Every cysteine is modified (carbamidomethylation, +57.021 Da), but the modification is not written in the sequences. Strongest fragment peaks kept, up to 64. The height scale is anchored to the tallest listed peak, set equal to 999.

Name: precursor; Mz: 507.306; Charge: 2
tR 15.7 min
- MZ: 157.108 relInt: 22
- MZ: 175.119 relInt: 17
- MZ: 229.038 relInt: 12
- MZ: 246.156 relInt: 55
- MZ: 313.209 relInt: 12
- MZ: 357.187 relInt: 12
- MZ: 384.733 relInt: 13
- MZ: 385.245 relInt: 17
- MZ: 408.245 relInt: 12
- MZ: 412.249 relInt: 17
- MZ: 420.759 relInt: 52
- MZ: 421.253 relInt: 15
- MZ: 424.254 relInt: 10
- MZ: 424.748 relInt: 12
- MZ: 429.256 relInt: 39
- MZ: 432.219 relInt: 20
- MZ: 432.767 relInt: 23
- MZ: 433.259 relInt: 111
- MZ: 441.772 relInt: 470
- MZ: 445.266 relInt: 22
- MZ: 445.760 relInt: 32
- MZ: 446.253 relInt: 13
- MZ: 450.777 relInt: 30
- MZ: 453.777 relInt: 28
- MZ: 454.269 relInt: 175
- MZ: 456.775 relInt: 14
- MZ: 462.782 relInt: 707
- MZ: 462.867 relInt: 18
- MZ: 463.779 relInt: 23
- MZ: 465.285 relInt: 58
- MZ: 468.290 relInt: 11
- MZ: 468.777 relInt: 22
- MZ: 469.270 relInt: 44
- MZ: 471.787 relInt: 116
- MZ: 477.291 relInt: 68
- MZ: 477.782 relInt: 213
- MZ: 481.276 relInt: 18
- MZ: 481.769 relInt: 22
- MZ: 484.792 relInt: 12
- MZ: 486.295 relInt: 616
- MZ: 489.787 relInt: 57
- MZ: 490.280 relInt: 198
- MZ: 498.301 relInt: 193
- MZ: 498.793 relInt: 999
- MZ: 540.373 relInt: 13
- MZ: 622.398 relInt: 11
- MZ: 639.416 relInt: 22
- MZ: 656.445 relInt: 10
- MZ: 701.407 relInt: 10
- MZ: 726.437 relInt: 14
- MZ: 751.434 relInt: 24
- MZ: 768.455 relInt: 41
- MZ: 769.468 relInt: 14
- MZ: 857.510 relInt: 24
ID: RRLRGEAR (confidence 50%); or RRGRLERA (confidence 35%)
Explained peaks (top candidate): p-NH3(2+) (498.793), p-H2O(2+) (498.301), y2 (246.156), b6 (768.455), y7(2+) (429.256), b6-NH3 (751.434), y7 (857.510), b5 (639.416), y1-H2O (157.108), y4 (432.219), y1 (175.119), b6(2+) (384.733), b2 (313.209), y3-H2O (357.187), y6 (701.407)

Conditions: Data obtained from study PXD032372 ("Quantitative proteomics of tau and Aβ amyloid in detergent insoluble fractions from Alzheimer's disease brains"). Material from Homo sapiens was analysed. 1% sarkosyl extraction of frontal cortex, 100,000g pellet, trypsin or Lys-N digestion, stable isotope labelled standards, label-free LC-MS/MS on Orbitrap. Experimental condition: material: frontal cortex; clinical group: Alzheimer's disease. Proteins were proteolysed with Lys-N. Mass spectrometer Orbitrap Eclipse, fragmentation HCD.